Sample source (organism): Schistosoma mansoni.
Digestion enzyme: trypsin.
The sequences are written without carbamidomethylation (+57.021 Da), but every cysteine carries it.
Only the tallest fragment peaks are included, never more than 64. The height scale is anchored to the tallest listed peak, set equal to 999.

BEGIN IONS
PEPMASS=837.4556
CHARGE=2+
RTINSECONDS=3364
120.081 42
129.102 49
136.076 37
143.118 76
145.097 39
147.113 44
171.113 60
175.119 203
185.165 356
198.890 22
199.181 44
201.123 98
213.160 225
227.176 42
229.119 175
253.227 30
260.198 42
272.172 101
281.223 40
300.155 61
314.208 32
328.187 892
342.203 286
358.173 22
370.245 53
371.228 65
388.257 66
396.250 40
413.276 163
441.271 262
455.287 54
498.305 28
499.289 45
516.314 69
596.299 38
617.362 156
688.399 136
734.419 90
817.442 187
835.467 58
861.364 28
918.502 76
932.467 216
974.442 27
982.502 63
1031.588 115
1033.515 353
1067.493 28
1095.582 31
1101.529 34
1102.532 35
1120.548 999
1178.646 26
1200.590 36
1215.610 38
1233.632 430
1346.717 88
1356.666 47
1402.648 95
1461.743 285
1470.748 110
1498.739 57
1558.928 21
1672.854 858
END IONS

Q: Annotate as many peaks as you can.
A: 1120.55 is y10, 328.19 is b3, 1233.63 is y11, 185.17 is a2, 1033.52 is y9, 342.20 is int(IDL), 1461.74 is y13, 441.27 is b4, 213.16 is b2, 932.47 is y8, 817.44 is y7, 229.12 is int(ID), 413.28 is a4, 617.36 is y5, 688.40 is y6, 201.12 is int(LS), 1346.72 is y12, 516.31 is y4, 388.26 is y3, 371.23 is y3-NH3, 455.29 is int(IDLL), 370.25 is y3-H2O, 129.10 is y1-H2O, 499.29 is y4-NH3, 147.11 is y1, 199.18 is int(LL-CO), 260.20 is y2, 227.18 is int(LL), 1102.53 is y10-H2O, 314.21 is int(LLS), 498.31 is y4-H2O, 358.17 is int(TQQ)

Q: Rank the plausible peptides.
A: VIDLLSTDEATQQLK
Probability correct: 0.99

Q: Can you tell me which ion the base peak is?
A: m/z 1120.548 is due to y10, that is, the last 10 residues (STDEATQQLK), charge 1+.

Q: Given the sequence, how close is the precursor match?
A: m/z (calc) = 837.4514; error = +5.0 ppm.

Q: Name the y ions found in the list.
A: y1, y2, y3, y4, y5, y6, y7, y8, y9, y10, y11, y12 and y13.